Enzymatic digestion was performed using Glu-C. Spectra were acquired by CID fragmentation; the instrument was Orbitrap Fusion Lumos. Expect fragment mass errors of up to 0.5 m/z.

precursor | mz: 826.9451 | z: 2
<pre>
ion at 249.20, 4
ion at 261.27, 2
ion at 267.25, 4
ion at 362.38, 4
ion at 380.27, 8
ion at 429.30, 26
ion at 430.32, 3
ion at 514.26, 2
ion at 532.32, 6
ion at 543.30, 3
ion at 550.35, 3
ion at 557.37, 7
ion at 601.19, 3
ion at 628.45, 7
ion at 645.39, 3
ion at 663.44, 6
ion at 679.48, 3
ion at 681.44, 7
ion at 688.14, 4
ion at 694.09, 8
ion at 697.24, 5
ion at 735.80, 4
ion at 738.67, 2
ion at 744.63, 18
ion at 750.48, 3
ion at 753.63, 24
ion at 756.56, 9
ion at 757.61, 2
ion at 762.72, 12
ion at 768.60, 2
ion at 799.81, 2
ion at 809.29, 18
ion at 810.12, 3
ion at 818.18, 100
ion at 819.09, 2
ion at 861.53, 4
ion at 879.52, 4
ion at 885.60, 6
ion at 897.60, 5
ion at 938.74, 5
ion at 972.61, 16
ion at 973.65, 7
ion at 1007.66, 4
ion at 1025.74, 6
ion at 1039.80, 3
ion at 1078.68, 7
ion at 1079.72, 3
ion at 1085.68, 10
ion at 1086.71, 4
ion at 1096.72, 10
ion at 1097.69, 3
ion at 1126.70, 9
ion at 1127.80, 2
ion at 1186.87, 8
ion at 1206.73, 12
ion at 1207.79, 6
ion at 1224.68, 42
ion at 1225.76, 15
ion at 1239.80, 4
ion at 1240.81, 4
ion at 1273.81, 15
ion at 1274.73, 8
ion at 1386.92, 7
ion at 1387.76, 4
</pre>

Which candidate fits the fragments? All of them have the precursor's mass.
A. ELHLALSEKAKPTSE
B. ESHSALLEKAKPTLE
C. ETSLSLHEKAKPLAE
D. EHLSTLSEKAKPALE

Final answer: D, EHLSTLSEKAKPALE. The number of matched b and y ions is 4 for A, 6 for B, 12 for C and 24 for D.

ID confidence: high, 99%
Peak identities: y2 = 261.27; y4 = 429.30; y5 = 557.37; y6 = 628.45; y7 = 756.56; y8 = 885.60; y9 = 972.61; y10 = 1085.68; y11 = 1186.87; y12 = 1273.81; y13 = 1386.92; y13(2+) = 694.09; y14(2+) = 762.72; b2 = 267.25; b3 = 380.27; b6 = 681.44; b7 = 768.60; b8 = 897.60; b9 = 1025.74; b10 = 1096.72; b11 = 1224.68; b2-H2O = 249.20; b3-H2O = 362.38; b5-H2O = 550.35; b6-H2O = 663.44; b7-H2O = 750.48; b8-H2O = 879.52; b9-H2O = 1007.66; b10-H2O = 1078.68; b11-H2O = 1206.73; b14-H2O(2+) = 744.63; b14(2+) or y14-H2O(2+) = 753.63; precursor-H2O(2+) = 818.18; y4 13C = 430.32; y7 13C = 757.61; y9 13C = 973.65; y10 13C = 1086.71; b10 13C = 1097.69; b11 13C = 1225.76; y12 13C = 1274.73; y13 13C = 1387.76